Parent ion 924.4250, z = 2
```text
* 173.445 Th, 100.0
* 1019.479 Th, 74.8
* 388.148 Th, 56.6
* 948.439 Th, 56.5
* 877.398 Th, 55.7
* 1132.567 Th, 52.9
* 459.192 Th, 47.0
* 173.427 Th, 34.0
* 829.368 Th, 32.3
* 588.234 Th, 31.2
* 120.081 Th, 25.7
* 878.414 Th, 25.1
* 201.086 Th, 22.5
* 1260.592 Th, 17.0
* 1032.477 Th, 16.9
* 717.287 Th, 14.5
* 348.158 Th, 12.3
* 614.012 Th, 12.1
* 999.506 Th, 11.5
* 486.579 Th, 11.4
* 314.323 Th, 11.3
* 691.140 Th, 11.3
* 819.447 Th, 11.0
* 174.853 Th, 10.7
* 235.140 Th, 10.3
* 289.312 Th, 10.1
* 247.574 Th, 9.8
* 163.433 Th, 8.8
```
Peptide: (-17.03)-QEFAEQLAASQEETQR (probable, 90%)
Modifications: cyclisation to pyroglutamate on the N-terminus
Molecular formula: C77H118N22O31
Intensity explained: 59%
Bond coverage: 7 of 15
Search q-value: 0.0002
Protein's organism: Mus musculus
Neutral mass: 1846.835 Da
Residues the ladder does not order: Q1-F3, S10-R16
Fragment annotation:
- 1019.479: y9
- 388.148: b3
- 948.439: y8
- 877.398: y7
- 1132.567: y10
- 459.192: b4
- 829.368: b7
- 588.234: b5
- 120.081: immonium F
- 201.086: int. AE
- 348.158: int. EFA

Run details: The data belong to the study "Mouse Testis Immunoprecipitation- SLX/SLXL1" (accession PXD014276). The biological material was derived from Mus musculus. Proteolytic enzyme: trypsin. Frag. method: HCD.